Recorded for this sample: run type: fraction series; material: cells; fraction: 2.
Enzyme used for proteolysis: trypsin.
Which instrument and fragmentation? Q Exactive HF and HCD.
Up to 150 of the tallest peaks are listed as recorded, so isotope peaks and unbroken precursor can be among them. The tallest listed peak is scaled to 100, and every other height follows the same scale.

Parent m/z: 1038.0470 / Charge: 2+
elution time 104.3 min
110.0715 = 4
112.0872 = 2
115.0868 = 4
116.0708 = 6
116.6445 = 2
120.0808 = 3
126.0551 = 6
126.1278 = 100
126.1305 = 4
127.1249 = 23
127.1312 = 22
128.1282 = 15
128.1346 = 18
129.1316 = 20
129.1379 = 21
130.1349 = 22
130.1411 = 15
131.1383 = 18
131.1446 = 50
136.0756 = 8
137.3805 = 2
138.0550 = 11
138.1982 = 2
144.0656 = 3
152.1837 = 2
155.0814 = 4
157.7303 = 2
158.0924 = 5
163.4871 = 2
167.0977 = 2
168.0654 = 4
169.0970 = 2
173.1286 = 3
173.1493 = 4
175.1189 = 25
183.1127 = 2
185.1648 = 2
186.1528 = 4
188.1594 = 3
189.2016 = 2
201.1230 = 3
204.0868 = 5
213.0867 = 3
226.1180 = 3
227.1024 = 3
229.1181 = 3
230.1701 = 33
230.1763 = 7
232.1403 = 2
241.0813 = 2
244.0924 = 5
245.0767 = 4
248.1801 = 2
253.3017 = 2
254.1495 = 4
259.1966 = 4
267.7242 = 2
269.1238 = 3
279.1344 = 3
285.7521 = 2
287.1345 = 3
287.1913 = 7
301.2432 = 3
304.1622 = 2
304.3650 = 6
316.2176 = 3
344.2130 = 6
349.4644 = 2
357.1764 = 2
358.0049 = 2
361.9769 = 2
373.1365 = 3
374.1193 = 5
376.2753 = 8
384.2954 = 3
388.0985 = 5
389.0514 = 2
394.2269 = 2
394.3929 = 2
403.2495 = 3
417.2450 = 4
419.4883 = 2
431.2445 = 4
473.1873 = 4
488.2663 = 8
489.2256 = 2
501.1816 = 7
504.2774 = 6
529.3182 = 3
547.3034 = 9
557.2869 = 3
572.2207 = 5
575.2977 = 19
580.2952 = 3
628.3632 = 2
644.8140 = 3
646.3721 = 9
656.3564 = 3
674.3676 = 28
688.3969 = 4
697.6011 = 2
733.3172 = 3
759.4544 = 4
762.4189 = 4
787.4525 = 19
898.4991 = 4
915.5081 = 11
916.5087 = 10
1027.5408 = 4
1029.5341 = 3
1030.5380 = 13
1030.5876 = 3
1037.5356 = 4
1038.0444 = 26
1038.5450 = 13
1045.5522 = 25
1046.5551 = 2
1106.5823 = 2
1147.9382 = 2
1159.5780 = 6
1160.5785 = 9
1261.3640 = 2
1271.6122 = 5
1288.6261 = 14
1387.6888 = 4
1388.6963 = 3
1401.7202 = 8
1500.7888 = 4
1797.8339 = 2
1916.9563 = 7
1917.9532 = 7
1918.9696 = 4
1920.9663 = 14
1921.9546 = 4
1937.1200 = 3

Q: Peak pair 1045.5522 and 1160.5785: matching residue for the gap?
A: With a residue mass of 115.0269, aspartate (D) matches the gap of 115.0263.

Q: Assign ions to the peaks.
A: 126.13 reporter ion, 131.14 reporter ion, 230.17 tag ion, 674.37 b6, 1038.04 parent^2, 175.12 y1, 1045.55 y9, 127.12 reporter ion, 127.13 reporter ion, 130.13 reporter ion, 129.14 reporter ion, 129.13 reporter ion, 787.45 b7, 575.30 b5, 128.13 reporter ion, 131.14 reporter ion, 128.13 reporter ion, 130.14 reporter ion, 1288.63 b11, 1030.54 b9, 1038.55 parent^2 isotope, 915.51 b8, 916.51 b8 isotope, 646.37 a6, 547.30 a5, 1160.58 y10, 488.27 b4, 1401.72 y12, 287.19 b1, 344.21 b2, 1159.58 b10, 504.28 y4, 244.09 internal QD, 158.09 y1-NH3, 374.12 internal DEE, 431.24 b3, 259.20 a1, 1387.69 b12, 245.08 internal DE, 759.45 a7, 417.25 y3, 473.19 internal DEEV, 688.40 y6, 1027.54 y9-H2O, 126.13 reporter ion, 229.12 internal EV, 656.36 b6-H2O, 403.25 a3, 1029.53 parent-NH3^2, 557.29 b5-H2O, 287.13 y2-NH3, 1388.70 b12 isotope, 316.22 a2, 201.12 internal SL, 373.14 internal QDE, 173.13 internal SL-CO, 1046.56 y9 isotope, 304.16 y2, 112.09 R-NH3 immonium, 357.18 internal LQD, 183.11 internal SL-H2O

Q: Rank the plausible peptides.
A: [+229.1629]-GGSGSVLQDEEVLASLER
Probability correct: 99%

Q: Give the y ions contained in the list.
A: y1, y2, y3, y4, y6, y9, y10 and y12.

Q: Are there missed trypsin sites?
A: Missed cleavages: none.